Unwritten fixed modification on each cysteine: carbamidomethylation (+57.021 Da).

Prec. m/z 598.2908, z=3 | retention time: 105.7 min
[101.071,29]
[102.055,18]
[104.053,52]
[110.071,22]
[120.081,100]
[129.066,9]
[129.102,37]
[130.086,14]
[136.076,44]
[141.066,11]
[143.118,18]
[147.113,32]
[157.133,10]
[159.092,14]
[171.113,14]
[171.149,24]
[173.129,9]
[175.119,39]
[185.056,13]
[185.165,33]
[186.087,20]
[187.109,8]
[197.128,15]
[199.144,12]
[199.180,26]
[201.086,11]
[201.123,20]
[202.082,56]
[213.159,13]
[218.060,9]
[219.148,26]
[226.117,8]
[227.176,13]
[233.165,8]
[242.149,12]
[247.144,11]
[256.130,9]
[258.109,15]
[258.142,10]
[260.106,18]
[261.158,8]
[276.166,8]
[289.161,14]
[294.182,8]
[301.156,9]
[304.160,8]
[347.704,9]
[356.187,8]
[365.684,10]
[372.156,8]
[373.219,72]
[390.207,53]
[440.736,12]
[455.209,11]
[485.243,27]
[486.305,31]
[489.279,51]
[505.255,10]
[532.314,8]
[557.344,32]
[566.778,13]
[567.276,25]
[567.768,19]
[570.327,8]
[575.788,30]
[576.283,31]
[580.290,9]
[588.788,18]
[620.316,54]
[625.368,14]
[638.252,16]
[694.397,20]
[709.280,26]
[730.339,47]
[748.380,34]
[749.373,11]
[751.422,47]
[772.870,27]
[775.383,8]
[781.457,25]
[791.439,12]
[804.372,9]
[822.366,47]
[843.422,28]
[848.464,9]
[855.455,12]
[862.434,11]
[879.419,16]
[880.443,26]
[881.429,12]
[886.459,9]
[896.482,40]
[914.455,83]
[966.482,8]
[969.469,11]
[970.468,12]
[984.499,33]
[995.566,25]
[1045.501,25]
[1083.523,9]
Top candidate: SERLEDIAMQMVTGGR
Reliability: 0.99
Modified residues: none
Calculated mass: 1791.8608 Da
Error: -5.7 ppm
Cleavages seen: 9 of 15
Measured neutral mass: 1791.851 Da
Residues whose order the peaks leave open: S1-D6
Peak annotations:
- y1, 175.12
- y3, 289.16
- y4, 390.21
- y5, 489.28
- y6, 620.32
- y7, 748.38
- y8, 879.42
- b6, 730.34
- b7, 843.42
- b8, 914.46
- b9, 1045.50
- y7-H2O^2, 365.68
- b14-NH3^2, 772.87
- a8, 886.46
- immonium Q, 101.07
- immonium E, 102.06
- immonium M, 104.05

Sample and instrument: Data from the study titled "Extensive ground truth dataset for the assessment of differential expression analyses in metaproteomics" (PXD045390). Enzyme: trypsin. For these measurements the instrument was Orbitrap Exploris 480 and fragmentation was done by HCD.